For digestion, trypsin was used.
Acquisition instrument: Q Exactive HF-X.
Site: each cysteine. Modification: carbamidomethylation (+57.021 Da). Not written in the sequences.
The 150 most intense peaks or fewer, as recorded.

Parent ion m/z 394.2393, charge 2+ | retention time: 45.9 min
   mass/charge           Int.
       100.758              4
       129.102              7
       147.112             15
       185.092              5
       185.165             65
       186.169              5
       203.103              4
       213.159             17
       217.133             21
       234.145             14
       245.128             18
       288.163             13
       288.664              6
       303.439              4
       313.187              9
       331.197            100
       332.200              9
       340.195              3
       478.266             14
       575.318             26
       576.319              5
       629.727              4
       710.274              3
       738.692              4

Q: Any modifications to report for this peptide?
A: Nope.

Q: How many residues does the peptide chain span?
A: Length: 7 residues.

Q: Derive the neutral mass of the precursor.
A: 786.464 Da, the result of (m/z minus 1.00728) times 2.

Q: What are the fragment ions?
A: y1-H2O 129.102, y1 147.112, internal PS 185.092, a2 185.165, a2 isotope 186.169, b2 213.159, internal PF-CO 217.133, y2 234.145, internal PF 245.128, y5²⁺ 288.163, y5²⁺ isotope 288.664, y3-H2O 313.187, y3 331.197, y3 isotope 332.200, y4 478.266, y5 575.318, y5 isotope 576.319

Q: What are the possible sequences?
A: VLPFPSK
P(correct): 0.99
Competing matches: none found

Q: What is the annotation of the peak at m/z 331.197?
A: The ion y3 accounts for m/z 331.197: the last 3 residues (PSK), charge 1+.

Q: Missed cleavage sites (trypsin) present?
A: Zero.